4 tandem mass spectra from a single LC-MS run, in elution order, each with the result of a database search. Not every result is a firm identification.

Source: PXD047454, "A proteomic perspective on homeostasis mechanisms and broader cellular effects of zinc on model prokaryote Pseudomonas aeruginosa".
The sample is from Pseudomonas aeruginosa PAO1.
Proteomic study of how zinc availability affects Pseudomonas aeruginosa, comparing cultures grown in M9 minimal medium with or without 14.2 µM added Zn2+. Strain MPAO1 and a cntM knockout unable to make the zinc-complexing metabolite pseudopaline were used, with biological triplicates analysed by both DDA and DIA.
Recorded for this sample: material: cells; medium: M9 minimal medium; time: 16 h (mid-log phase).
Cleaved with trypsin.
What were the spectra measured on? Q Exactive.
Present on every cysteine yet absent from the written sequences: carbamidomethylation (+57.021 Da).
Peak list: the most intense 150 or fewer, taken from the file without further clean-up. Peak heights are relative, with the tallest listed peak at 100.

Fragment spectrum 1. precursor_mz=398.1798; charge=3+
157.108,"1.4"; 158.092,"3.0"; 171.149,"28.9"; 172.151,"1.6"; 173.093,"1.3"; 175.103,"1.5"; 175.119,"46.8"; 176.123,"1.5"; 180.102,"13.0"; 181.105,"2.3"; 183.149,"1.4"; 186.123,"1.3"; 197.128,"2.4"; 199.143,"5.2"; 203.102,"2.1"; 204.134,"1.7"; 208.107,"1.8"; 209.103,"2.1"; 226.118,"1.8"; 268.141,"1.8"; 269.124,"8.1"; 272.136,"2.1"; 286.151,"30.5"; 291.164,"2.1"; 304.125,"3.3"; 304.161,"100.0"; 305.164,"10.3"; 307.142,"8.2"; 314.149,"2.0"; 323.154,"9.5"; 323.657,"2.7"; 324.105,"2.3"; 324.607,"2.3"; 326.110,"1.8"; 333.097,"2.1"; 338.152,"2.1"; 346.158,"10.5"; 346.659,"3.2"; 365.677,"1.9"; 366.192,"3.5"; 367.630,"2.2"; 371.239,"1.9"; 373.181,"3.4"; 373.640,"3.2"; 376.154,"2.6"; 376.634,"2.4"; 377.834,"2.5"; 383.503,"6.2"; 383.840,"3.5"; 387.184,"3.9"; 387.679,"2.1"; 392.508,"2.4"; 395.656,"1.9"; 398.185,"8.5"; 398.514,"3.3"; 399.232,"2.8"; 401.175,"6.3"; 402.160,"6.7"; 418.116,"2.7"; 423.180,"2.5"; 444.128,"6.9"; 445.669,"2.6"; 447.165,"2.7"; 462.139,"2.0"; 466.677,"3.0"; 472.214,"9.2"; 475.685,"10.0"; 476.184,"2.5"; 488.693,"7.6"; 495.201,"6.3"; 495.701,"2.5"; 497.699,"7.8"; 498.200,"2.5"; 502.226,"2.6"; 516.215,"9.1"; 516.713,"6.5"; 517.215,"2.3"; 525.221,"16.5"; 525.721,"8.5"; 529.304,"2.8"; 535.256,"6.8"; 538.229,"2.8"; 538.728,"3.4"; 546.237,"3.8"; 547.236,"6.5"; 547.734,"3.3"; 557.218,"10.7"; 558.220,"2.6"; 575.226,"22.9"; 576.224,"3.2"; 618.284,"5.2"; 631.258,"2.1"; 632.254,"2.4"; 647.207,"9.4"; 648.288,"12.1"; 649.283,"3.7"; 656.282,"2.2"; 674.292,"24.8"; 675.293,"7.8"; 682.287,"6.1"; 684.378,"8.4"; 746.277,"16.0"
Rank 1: VVLEGHTDER plus a calcium ion in place of two protons (+37.947 Da), site not determined, fairly high
Fragment assignments:
* 157.11 = y1-H2O
* 158.09 = y1-NH3
* 171.15 = a2
* 172.15 = a2+i
* 175.12 = y1
* 176.12 = y1+i
* 199.14 = b2
* 286.15 = y2-H2O
* 304.16 = y2
* 305.16 = y2+i
* 367.63 = y6-H2O(2+)
* 376.63 = y6(2+)
* 392.51 = precursor-NH3(3+)
* 488.69 = y8-H2O(2+)
* 497.70 = y8(2+)
* 498.20 = y8(2+)+i
* 538.23 = y9-H2O(2+)
* 538.73 = y9-H2O(2+)+i
* 547.24 = y9(2+)
* 547.73 = y9(2+)+i

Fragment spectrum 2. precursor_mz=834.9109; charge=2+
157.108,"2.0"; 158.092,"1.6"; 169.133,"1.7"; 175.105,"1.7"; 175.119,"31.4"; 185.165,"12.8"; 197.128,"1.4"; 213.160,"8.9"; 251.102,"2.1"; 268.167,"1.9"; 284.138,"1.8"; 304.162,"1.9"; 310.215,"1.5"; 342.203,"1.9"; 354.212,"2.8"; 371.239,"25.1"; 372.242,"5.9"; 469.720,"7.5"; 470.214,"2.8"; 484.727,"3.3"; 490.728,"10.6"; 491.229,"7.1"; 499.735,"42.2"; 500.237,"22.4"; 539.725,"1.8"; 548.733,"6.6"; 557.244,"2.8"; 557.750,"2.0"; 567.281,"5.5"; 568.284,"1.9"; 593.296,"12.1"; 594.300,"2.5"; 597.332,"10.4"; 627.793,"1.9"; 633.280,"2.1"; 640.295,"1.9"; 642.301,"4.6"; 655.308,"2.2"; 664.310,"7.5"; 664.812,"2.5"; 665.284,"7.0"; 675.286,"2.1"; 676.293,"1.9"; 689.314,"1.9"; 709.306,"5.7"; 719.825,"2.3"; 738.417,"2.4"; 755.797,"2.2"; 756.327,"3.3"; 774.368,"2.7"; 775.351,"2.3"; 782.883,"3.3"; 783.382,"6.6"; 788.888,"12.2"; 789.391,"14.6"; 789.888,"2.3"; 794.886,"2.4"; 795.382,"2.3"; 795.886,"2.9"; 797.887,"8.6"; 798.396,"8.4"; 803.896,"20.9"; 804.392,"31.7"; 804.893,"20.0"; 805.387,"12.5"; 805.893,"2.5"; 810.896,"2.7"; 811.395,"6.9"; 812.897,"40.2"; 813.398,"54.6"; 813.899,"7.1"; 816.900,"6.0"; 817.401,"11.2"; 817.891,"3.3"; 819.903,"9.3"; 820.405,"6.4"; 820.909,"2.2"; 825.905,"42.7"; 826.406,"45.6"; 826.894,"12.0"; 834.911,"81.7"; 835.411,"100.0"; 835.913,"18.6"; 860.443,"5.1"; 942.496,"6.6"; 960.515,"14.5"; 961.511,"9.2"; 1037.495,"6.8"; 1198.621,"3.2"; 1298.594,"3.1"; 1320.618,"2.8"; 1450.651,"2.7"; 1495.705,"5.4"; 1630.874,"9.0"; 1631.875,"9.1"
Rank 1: LVETLDSYIPEPVR, carrying a calcium ion in place of two protons (+37.947 Da) at an undetermined site, fairly high
Fragment assignments:
* 157.11 = y1-H2O
* 158.09 = y1-NH3
* 175.12 = y1
* 185.17 = a2
* 213.16 = b2
* 342.20 = b3
* 354.21 = y3-NH3
* 371.24 = y3
* 372.24 = y3+i
* 548.73 = y9-NH3(2+)
* 557.24 = y9(2+)
* 557.75 = y9(2+)+i
* 597.33 = y5
* 655.31 = y11-H2O(2+)
* 664.31 = y11(2+)
* 664.81 = y11(2+)+i
* 709.31 = b6
* 719.83 = y12-H2O(2+)
* 825.91 = precursor-H2O(2+)
* 826.41 = precursor-H2O(2+)+i
* 834.91 = precursor(2+)
* 835.41 = precursor(2+)+i
* 835.91 = precursor(2+)+2i
* 942.50 = y8-H2O
* 960.52 = y8
* 961.51 = y8+i
* 1298.59 = b11

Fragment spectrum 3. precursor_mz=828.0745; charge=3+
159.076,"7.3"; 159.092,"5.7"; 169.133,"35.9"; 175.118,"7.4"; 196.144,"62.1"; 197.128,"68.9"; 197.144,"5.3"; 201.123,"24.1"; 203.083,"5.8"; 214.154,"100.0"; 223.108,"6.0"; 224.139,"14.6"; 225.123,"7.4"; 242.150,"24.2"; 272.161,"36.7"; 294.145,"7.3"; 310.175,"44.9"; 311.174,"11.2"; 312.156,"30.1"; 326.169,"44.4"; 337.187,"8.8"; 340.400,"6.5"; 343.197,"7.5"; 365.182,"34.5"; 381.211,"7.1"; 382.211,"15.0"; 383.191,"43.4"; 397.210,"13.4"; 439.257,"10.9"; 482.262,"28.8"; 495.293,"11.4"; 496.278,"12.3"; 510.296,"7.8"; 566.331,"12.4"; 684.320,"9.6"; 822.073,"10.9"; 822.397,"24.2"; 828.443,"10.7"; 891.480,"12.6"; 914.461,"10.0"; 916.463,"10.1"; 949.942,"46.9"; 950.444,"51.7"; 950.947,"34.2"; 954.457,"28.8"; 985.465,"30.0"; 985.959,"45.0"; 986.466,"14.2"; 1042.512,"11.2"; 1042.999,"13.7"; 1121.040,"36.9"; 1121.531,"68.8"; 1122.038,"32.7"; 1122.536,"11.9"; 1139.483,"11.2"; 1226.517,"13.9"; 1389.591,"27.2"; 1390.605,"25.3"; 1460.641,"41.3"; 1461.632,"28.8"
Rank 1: none found

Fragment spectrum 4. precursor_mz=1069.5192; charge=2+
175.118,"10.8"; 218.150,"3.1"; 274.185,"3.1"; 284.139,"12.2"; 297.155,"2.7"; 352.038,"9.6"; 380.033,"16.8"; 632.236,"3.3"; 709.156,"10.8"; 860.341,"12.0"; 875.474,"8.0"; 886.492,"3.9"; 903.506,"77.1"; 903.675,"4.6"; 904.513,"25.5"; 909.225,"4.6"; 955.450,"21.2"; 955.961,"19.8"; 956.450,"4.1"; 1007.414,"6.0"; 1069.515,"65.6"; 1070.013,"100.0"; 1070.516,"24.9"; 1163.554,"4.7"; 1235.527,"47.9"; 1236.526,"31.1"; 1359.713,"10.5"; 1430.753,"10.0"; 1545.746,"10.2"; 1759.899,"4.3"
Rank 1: LDYLSMDFLDPQAYVGLR and a sodium ion in place of a proton (+21.982 Da), position not fixed by the fragments, low
Fragment assignments:
* 175.12 = y1
* 297.16 = int. PQA
* 860.34 = b7
* 903.51 = y8
* 904.51 = y8+i
* 1007.41 = b8
* 1069.52 = precursor(2+)
* 1070.01 = precursor(2+)+i
* 1070.52 = precursor(2+)+2i
* 1235.53 = b10
* 1236.53 = b10+i